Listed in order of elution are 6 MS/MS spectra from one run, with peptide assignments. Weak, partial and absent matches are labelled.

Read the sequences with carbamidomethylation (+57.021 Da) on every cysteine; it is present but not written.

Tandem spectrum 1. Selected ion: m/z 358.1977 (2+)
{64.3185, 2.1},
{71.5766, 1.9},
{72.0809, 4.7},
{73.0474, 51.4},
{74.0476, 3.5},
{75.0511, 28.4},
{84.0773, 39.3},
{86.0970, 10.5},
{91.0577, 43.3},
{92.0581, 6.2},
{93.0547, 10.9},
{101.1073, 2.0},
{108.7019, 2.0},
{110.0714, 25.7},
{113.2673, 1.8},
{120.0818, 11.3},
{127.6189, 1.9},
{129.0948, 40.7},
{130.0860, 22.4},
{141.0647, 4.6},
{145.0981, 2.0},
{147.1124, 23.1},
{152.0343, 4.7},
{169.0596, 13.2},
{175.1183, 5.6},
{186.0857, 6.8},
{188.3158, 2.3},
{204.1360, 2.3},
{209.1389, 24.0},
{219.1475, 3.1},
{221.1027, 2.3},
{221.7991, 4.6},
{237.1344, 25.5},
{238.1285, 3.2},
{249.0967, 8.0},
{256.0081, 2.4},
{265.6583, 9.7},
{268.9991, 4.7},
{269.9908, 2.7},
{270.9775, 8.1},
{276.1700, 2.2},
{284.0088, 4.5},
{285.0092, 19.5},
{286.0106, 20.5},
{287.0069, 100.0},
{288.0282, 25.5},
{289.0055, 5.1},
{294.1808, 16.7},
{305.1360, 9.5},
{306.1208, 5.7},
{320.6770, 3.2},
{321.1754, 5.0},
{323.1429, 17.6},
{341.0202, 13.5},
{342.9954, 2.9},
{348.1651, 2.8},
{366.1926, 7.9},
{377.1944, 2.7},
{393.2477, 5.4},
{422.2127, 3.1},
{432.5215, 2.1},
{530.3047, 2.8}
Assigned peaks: no assignments
Candidate peptides: no reliable match
Observed mass: 714.381 Da

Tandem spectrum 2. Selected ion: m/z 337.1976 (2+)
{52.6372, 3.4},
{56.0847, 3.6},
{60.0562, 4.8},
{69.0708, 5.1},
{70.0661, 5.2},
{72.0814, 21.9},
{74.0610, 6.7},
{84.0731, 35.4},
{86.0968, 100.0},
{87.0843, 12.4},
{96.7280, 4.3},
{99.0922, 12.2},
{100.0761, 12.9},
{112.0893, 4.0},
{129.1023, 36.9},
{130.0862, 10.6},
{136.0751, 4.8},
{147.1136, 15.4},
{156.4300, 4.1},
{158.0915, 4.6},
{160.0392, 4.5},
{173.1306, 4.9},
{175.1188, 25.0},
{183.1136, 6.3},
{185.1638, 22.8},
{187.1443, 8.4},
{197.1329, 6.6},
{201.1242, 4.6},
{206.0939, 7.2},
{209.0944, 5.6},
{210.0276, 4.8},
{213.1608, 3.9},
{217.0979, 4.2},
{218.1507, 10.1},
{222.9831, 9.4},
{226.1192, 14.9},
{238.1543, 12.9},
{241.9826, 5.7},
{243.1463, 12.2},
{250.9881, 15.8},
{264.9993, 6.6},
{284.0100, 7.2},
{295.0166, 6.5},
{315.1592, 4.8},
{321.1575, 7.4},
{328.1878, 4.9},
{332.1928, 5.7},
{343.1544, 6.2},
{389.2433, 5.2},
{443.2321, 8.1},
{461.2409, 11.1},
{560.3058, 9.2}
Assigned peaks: no assignments
Candidate peptides: no reliable match
Observed mass: 672.381 Da

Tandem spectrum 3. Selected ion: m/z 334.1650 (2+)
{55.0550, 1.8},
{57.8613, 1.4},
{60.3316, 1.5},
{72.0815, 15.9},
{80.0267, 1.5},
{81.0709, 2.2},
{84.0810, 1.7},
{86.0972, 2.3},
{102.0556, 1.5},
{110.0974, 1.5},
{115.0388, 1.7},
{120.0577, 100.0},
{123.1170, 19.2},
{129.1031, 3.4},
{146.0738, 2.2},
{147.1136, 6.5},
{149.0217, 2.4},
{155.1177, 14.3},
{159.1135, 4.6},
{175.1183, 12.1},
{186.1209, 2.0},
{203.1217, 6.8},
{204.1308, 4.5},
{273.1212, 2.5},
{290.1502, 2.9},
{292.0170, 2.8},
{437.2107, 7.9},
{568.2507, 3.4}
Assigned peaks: no assignments
Candidate peptides: none found
Observed mass: 666.315 Da

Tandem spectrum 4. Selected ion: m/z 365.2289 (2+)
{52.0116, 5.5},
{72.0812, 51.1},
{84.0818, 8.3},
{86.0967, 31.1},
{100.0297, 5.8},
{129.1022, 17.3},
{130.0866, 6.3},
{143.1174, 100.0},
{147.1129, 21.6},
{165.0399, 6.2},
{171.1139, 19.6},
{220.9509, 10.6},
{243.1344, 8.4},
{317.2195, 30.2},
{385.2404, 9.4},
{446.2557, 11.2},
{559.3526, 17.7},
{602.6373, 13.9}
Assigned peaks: 147.1129 (y1 +K); 317.2195 (y3 +GL); 446.2557 (y4 +E); 559.3526 (y5 +I); 171.1139 (b2 +AV); 129.1022 (y1-H2O); 130.0866 (y1-NH3); 143.1174 (a2); 243.1344 (int IE); 72.0812 (imm V); 84.0818 (imm K-NH3); 86.0967 (imm L/I)
Candidate peptides: {"AVIEGLK": "80%"}
Observed mass: 728.443 Da

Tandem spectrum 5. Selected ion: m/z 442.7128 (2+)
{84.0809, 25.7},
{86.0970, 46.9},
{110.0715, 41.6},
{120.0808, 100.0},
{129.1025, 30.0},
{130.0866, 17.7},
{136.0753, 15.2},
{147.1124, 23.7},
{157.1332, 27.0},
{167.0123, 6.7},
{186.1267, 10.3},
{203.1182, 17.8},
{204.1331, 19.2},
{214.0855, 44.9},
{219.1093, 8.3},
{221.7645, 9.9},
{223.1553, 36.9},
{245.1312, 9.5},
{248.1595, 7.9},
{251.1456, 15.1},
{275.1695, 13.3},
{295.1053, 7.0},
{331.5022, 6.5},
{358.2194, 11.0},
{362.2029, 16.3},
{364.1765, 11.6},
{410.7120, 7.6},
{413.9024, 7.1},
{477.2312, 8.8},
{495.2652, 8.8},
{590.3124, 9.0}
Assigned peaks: 147.1124 (y1 +K); 248.1595 (y2 +T); 362.2029 (y3 +N); 477.2312 (y4 +D); 590.3124 (y5 +L); 129.1025 (y1-H2O); 130.0866 (y1-NH3); 410.7120 (prec-CH4SO²⁺); 84.0809 (imm K-NH3); 86.0970 (imm L/I); 120.0808 (imm F)
Candidate peptides: {"FM(+15.99)LDNTK": "90%"}
Bond coverage: 5 of 6; Observed mass: 883.411 Da

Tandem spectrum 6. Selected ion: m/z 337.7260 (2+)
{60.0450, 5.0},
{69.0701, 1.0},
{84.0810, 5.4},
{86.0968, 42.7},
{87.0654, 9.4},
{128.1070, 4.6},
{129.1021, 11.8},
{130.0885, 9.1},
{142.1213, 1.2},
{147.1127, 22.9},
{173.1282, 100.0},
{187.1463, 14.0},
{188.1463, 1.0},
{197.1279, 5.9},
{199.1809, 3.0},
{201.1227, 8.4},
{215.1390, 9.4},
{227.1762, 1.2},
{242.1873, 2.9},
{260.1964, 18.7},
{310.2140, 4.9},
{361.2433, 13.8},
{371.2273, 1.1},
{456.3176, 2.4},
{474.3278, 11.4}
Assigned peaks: no assignments
Candidate peptides: none found
Observed mass: 673.437 Da

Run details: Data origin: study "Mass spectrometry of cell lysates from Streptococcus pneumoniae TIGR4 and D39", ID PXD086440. Organisms in this study: Streptococcus pneumoniae TIGR4 and Streptococcus pneumoniae D39. The sample: strain: D39; genotype: wild type; material: cell lysate; extract: size-exclusion fractions 4-5, >10 kDa, SDS-PAGE band. The protease here was trypsin. Measured on Q Exactive HF.